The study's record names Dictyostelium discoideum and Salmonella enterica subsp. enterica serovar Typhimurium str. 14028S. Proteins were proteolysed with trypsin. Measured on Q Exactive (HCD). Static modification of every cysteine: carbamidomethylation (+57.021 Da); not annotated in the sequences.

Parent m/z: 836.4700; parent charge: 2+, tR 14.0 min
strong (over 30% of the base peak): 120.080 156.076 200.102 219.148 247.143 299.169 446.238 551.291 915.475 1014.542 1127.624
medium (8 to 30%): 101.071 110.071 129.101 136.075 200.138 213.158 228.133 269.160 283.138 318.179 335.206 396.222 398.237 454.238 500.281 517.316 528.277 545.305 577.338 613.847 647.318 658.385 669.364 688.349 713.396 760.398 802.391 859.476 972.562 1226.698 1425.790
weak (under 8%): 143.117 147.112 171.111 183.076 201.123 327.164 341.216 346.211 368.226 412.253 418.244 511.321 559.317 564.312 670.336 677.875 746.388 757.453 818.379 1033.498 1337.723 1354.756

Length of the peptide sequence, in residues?
The peptide is 15 residues long.

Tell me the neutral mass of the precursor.
Multiplying (m/z − 1.00728) by 2 gives a neutral mass of 1670.925 Da.

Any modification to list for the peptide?
Modifications to report: none.

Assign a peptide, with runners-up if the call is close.
FVAQVIVLNHPGQIH
Chance of being right: 99%

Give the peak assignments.
* 551.291 = y5
* 1127.624 = y10
* 247.143 = b2
* 219.148 = a2
* 1014.542 = y9
* 120.080 = immonium F
* 915.475 = y8
* 299.169 = internal VAQ
* 200.102 = internal AQ
* 156.076 = y1
* 446.238 = b4
* 1226.698 = y11
* 802.391 = y7
* 318.179 = b3
* 688.349 = y6
* 545.305 = b5
* 110.071 = immonium H
* 396.222 = internal PGQI
* 1425.790 = y13
* 200.138 = internal QV-CO
* 454.238 = y4
* 283.138 = internal PGQ
* 269.160 = y2
* 398.237 = internal VAQV
* 713.396 = y13++
* 528.277 = b5-NH3
* 658.385 = b6
* 228.133 = internal QV
* 101.071 = immonium Q
* 213.158 = internal VI
* 669.364 = y12-NH3++
* 613.847 = y11++
* 341.216 = internal QVI
* 412.253 = internal AQVI
* 143.117 = internal VA-CO
* 171.111 = internal VA
* 418.244 = a4
* 677.875 = y12++
* 564.312 = y10++
* 1354.756 = y12
* 1337.723 = y12-NH3
* 757.453 = b7

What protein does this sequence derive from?
Elongation factor 1-alpha (eef1a1, P0CT31, Dictyostelium discoideum), residues 328 to 342; number of other genes with the same peptide: 1.

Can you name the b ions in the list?
b2, b3, b4, b5, b6 and b7.